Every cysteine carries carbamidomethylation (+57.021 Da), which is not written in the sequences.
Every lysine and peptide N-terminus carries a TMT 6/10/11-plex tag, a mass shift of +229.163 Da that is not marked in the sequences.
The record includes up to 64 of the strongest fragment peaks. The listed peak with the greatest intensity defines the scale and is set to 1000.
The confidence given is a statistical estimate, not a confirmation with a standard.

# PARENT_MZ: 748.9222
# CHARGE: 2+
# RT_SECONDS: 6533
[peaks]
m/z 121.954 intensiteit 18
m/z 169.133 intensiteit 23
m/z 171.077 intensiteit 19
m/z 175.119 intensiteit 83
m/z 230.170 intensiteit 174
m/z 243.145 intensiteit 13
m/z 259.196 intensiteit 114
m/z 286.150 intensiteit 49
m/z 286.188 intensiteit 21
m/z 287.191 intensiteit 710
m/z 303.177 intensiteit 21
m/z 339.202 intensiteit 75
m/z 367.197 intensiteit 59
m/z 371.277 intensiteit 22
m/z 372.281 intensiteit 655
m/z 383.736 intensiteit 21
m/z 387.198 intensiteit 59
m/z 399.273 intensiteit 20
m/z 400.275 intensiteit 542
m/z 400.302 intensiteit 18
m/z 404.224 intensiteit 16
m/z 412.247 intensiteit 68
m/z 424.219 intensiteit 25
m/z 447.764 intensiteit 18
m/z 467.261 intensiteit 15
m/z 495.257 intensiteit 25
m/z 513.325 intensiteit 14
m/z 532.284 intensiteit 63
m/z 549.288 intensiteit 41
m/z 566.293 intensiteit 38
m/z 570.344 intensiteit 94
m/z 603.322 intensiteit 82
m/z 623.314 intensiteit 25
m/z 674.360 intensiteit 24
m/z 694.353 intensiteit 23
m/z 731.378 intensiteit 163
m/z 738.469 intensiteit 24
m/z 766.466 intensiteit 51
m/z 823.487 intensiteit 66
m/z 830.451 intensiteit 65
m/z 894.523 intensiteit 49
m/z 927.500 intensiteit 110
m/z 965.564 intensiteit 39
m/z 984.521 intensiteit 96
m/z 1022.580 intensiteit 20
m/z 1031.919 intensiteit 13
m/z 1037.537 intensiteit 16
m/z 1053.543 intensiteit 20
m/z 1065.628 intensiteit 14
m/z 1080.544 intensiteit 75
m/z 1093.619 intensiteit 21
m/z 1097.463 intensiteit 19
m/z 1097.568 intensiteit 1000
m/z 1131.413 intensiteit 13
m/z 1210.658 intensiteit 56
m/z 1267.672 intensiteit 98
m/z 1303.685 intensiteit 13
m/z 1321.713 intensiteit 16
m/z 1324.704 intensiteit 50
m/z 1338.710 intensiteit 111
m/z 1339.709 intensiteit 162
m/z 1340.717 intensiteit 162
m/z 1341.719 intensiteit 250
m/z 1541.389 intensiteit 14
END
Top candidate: GIP[Oxidation]GPVGAAGATGAR
Estimated probability: 0.90
Modifications: oxidation on P3
Formula: C61[13C]4H110N19[15N]O20
Error: -0.8 ppm
Share of listed intensity explained: 77%
Bond coverage: 13 of 14
Order not shown by the fragments: G13-A14
Ions assigned:
1097.568 y13
287.191 b1
372.281 a2
400.275 b2
230.170 intact tag
731.378 y9
259.196 a1
927.500 y11
984.521 y12
570.344 b4
175.119 y1
603.322 y7
1080.544 y13-NH3
823.487 b7
830.451 y10
532.284 y6
387.198 y4-NH3
367.197 int P[Oxidation]GPV
1210.658 y14
766.466 b6
286.150 y3-NH3
894.523 b8
549.288 y13++
965.564 b9
424.219 int P[Oxidation]GPVG
495.257 int P[Oxidation]GPVGA
674.360 y8
738.469 a6
303.177 y3
1093.619 b11
1022.580 b10
171.077 int P[Oxidation]G
404.224 y4
1065.628 a11
513.325 b3

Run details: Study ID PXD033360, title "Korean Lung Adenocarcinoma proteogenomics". In terms of species, the sample is from Homo sapiens. The sample: material: lung tissue; clinical group: never-smoker lung adenocarcinoma without EGFR or ALK alteration; extract: tryptic peptides, high-pH reversed-phase fraction, global proteome; fraction: 19. Proteins were subjected to digestion with trypsin. Fragmentation was carried out by HCD, with Q Exactive as the instrument.